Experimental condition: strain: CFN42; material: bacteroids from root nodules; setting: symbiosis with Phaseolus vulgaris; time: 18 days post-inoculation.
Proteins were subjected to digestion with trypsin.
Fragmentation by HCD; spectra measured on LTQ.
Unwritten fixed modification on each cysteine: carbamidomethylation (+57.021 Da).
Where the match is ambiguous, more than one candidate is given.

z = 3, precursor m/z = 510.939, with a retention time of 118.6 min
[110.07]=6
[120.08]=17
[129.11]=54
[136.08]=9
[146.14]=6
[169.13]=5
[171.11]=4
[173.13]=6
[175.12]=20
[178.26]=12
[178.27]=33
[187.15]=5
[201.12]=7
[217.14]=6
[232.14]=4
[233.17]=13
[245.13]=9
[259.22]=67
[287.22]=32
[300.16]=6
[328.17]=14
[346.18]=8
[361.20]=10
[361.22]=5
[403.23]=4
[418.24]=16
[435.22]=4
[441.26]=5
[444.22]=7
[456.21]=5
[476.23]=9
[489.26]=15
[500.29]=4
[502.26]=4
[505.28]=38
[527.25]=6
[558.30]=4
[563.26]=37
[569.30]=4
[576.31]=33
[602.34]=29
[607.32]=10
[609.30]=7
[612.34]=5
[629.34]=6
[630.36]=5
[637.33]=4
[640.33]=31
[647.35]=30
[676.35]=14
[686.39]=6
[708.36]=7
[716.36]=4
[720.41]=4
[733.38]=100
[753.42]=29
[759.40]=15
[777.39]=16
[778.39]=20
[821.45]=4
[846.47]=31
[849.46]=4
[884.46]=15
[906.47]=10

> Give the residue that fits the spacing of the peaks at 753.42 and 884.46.
The residue matching the gap of 131.04 is methionine (M), residue mass 131.04.

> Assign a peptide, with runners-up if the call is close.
{"LPTEQAIMAASGVSR": "99%"}

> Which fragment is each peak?
  505.28 y5
  576.31 y6
  640.33 b6
  647.35 y7
  753.42 b7
  778.39 y8
  175.12 y1
  418.24 y4
  884.46 b8
  629.34 y7-H2O
  527.25 int(PTEQA)
  456.21 int(PTEQ)
  361.22 y3
  612.34 a6
  569.30 b5
  558.30 y6-H2O

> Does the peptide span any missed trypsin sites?
None.

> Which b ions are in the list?
b5, b6, b7 and b8.